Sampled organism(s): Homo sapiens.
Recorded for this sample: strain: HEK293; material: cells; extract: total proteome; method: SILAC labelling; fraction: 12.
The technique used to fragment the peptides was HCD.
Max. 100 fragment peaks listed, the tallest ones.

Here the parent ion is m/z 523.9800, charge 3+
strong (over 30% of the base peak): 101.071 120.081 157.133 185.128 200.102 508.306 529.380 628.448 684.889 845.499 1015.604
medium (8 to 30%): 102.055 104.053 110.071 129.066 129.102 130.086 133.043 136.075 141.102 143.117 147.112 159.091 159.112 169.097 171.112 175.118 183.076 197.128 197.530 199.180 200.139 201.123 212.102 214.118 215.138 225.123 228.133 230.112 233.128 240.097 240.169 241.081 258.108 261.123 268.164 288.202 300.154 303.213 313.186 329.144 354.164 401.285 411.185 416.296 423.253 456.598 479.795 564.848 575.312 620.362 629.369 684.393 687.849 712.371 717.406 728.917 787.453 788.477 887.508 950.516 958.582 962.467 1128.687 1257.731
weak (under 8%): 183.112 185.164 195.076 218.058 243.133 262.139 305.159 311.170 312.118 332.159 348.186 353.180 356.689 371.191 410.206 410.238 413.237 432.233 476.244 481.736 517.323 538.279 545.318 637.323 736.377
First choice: LAQELGLGC(+57.02)VLIRK
ID confidence: probable
Modifications: carbamidomethylation on C9
Molecular formula: C69H124N20O19S
Error: +7.0 ppm
Explained intensity: 62%
Bond coverage: 13 of 13
Peak annotations:
| m/z | ion |
|---|---|
| 101.071 | immonium Q |
| 102.055 | immonium E |
| 129.102 | y1-H2O |
| 130.086 | y1-NH3 |
| 133.043 | immonium C(cam) |
| 143.117 | int LG-CO |
| 147.112 | y1 |
| 157.133 | a2 |
| 171.112 | int LG |
| 185.128 | b2 |
| 200.102 | int AQ |
| 200.139 | y3-NH3++ |
| 215.138 | int EL-CO |
| 218.058 | int GC(+57.02) |
| 225.123 | int EL-H2O |
| 228.133 | int GLG |
| 230.112 | int QE-CO |
| 240.097 | int QE-H2O |
| 243.133 | int EL |
| 258.108 | int QE |
| 300.154 | int ELG |
| 303.213 | y2 |
| 313.186 | b3 |
| 329.144 | int AQE |
| 353.180 | int QEL-H2O |
| 371.191 | int QEL |
| 413.237 | int ELGL |
| 416.296 | y3 |
| 423.253 | y7++ |
| 479.795 | y8++ |
| 508.306 | y9++ |
| 529.380 | y4 |
| 538.279 | b5-NH3 |
| 564.848 | y10++ |
| 620.362 | y11-H2O++ |
| 628.448 | y5 |
| 629.369 | y11++ |
| 684.393 | y12-H2O++ |
| 684.889 | y12-NH3++ |
| 728.917 | y13++ |
| 788.477 | y6 |
| 845.499 | y7 |
| 958.582 | y8 |
| 1015.604 | y9 |
| 1128.687 | y10 |
| 1257.731 | y11 |